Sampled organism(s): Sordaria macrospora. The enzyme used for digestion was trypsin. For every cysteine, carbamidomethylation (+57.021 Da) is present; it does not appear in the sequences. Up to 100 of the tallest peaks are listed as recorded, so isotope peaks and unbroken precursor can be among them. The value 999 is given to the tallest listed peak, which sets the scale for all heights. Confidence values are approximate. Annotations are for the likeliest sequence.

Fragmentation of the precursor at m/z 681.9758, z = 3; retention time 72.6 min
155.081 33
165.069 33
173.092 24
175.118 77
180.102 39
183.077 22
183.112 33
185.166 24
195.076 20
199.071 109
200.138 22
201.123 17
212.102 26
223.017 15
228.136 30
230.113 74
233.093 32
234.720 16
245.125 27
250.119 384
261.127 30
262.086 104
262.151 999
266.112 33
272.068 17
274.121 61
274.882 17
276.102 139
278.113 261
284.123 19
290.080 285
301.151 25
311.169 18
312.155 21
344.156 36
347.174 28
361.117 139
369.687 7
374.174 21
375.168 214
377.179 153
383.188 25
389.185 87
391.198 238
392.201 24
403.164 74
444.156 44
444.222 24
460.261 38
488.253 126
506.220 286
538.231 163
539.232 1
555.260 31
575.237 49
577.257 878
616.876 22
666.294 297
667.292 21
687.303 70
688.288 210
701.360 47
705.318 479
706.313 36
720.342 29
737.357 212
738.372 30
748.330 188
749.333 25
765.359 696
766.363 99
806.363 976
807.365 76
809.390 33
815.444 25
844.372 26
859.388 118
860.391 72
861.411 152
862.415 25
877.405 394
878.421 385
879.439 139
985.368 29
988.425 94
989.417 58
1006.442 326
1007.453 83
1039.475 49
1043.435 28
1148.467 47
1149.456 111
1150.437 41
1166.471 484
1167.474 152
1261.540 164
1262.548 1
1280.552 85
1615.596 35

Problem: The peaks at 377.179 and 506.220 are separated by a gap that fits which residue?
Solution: The peaks are 129.041 apart, matching glutamate (E) with residue mass 129.043.

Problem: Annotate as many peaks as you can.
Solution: int(AT-H2O) 155.081; int(AT) 173.092; y1 175.118; int(QV-CO) 200.138; int(TQ-H2O) 212.102; int(QV) 228.136; int(TQ) 230.113; y2-NH3 245.125; a2 250.119; int(IM[Oxidation]) 261.127; int(CE-CO) 262.086; y2 262.151; int(CE-H2O) 272.068; int(IC) 274.121; int(M[Oxidation]Q) 276.102; b2 278.113; int(CE) 290.080; int(ATQ) 301.151; y6-H2O++ 344.156; int(CEA) 361.117; b3-NH3 374.174; int(M[Oxidation]QV) 375.168; y3 377.179; int(IM[Oxidation]Q) 389.185; b3 391.198; b3 M+1 392.201; int(ICE) 403.164; int(IM[Oxidation]QV) 488.253; y4 506.220; b4 538.231; b4 M+1 539.232; y5 577.257; b5 666.294; b5 M+1 667.292; y6-H2O 687.303; y6-NH3 688.288; b6-CH4SO 701.360; y6 705.318; b6-NH3 748.330; b6-NH3 M+1 749.333; b6 765.359; b6 M+1 766.363; y7 806.363; y7 M+1 807.365; y8-H2O 859.388; y8-H2O M+1 860.391; b7-NH3 861.411; b7-NH3 M+1 862.415; y8 877.405; y9-H2O 988.425; y9 1006.442; y9 M+1 1007.453; y10-H2O 1148.467; y10-NH3 1149.456; y10 1166.471; y10 M+1 1167.474; y11-H2O 1261.540; y11-H2O M+1 1262.548

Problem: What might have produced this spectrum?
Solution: NYIM[Oxidation]QVICEATQAEDSR
Reliability: 99%

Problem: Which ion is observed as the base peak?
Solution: m/z 262.151 = y2; the last 2 residues (SR), charge 1+.